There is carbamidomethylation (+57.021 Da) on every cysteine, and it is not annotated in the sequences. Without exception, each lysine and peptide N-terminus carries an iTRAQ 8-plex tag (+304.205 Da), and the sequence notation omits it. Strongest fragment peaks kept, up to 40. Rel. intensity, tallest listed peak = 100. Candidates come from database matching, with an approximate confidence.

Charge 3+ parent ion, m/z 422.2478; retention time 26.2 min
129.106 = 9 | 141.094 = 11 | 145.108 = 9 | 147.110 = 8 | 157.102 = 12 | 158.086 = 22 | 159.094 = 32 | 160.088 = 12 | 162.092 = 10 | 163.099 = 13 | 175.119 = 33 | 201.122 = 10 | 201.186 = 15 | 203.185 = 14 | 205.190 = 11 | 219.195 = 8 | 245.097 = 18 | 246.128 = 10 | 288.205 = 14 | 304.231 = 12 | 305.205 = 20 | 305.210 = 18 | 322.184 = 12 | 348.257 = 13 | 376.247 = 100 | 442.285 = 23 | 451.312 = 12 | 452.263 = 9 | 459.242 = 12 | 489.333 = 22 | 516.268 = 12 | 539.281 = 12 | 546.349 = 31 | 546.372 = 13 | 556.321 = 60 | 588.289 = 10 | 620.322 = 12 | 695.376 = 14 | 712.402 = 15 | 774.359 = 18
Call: ALGVNAM[Oxidation]LR
Probability correct: 0.99
Other possibilities: -
Modifications: oxidation on M7
Formula: C47[13C]7H97N16[15N]O15S
Theoretical neutral mass: 1263.7276 Da
Explained intensity: 39%
Taxon: Felis catus
Labelled peaks:
129.106 = 9 [none] | 141.094 = 11 [none] | 145.108 = 9 [none] | 147.110 = 8 [none] | 157.102 = 12 [none] | 158.086 = 22 [none] | 159.094 = 32 [none] | 160.088 = 12 [none] | 162.092 = 10 [none] | 163.099 = 13 [none] | 175.119 = 33 [y1] | 201.122 = 10 [none] | 201.186 = 15 [none] | 203.185 = 14 [none] | 205.190 = 11 [none] | 219.195 = 8 [none] | 245.097 = 18 [none] | 246.128 = 10 [none] | 288.205 = 14 [y2] | 304.231 = 12 [none] | 305.205 = 20 [none] | 305.210 = 18 [none] | 322.184 = 12 [none] | 348.257 = 13 [a1] | 376.247 = 100 [b1] | 442.285 = 23 [none] | 451.312 = 12 [none] | 452.263 = 9 [none] | 459.242 = 12 [none] | 489.333 = 22 [b2] | 516.268 = 12 [none] | 539.281 = 12 [none] | 546.349 = 31 [b3] | 546.372 = 13 [none] | 556.321 = 60 [y5-CH4SO] | 588.289 = 10 [none] | 620.322 = 12 [y5] | 695.376 = 14 [none] | 712.402 = 15 [none] | 774.359 = 18 [none]

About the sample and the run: In terms of species, the sample is from Felis catus. Sample conditions: time: 7 days post-infection. Proteins were cut into peptides with trypsin. The instrument used was TripleTOF 5600.